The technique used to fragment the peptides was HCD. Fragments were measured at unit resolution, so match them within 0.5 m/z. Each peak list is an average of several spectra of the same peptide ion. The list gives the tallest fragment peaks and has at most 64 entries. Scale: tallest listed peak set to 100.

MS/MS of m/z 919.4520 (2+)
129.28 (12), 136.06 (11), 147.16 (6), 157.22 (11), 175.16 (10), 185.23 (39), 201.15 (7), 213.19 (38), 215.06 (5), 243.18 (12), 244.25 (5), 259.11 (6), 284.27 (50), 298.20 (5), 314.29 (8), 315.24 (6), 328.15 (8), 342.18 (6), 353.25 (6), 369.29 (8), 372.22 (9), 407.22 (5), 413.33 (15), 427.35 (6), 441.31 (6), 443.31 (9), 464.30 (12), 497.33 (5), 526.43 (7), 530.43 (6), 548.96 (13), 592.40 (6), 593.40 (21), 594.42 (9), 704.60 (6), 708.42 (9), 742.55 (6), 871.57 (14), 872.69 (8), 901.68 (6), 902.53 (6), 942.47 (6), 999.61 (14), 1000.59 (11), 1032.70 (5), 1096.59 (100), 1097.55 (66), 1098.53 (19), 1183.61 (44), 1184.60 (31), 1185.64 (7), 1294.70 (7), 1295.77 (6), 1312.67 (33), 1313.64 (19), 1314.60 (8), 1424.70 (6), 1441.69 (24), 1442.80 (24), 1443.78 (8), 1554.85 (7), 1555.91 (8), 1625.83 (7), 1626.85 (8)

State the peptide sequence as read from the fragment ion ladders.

With a charge of 2+, the precursor at m/z 919.4520 amounts to 1836.889 Da as a neutral molecule.

y ions read from the C-terminal end; the starting point is water plus a proton (19.018):
y1 175.16: +156.14 = R
y ion 464.30: +289.14 = tentatively C + W, order unknown
y ion 593.40: +129.10 = E
y ion 708.42: +115.02 = D
y ion 871.57: +163.15 = Y
y ion 942.47: +70.90 = A
y ion 999.61: +57.14 = G
y ion 1096.59: +96.98 = P
y ion 1183.61: +87.02 = S
y ion 1312.67: +129.06 = E
y ion 1441.69: +129.02 = E
y ion 1554.85: +113.16 = L/I
y ion 1625.83: +70.98 = A
Last y ion to whole peptide (MH+): 212.07 = tentatively D + P, or L/I + V, order unknown

Starting from a proton (1.007), the b series reads from the N-terminus:
b2 213.19: +212.18 = tentatively D + P, or L/I + V, order unknown
b3 284.27: +71.08 = A
b5 526.43: +242.16 = tentatively E + L/I, or K/Q + N, order unknown
b7 742.55: +216.12 = tentatively C + L/I, or D + T, or E + S, order unknown

Sequence with mass gaps: (212.18 Da)ALEESPGAYDE(289.14 Da)R. Mass does not tell L from I, so L stands for either.

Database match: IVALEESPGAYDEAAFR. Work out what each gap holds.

Gap 212.18 -> IV (212.152)
Gap 289.14 -> AAF (289.143)
Peptide mass: 1836.889 Da (calculated).

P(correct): 99%
Explained peaks: 136.06 is Y immonium; 157.22 is y1-H2O+; 175.16 is y1+; 185.23 is a2+; 213.19 is b2+; 284.27 is b3+; 369.29 is a4+; 464.30 is y4+; 526.43 is b5+; 548.96 is y10++; 592.40 is y11++; 593.40 is y5+; 594.42 is y5+ isotope; 708.42 is y6+; 742.55 is b7+; 871.57 is y7+; 872.69 is y7+ isotope; 942.47 is y8+; 999.61 is y9+; 1000.59 is y9+ isotope; 1096.59 is y10+; 1097.55 is y10+ isotope; 1183.61 is y11+; 1184.60 is y11+ isotope; 1294.70 is y12-H2O+; 1295.77 is y12-H2O+ isotope; 1312.67 is y12+; 1313.64 is y12+ isotope; 1424.70 is y13-NH3+; 1441.69 is y13+; 1442.80 is y13+ isotope; 1554.85 is y14+; 1555.91 is y14+ isotope; 1625.83 is y15+; 1626.85 is y15+ isotope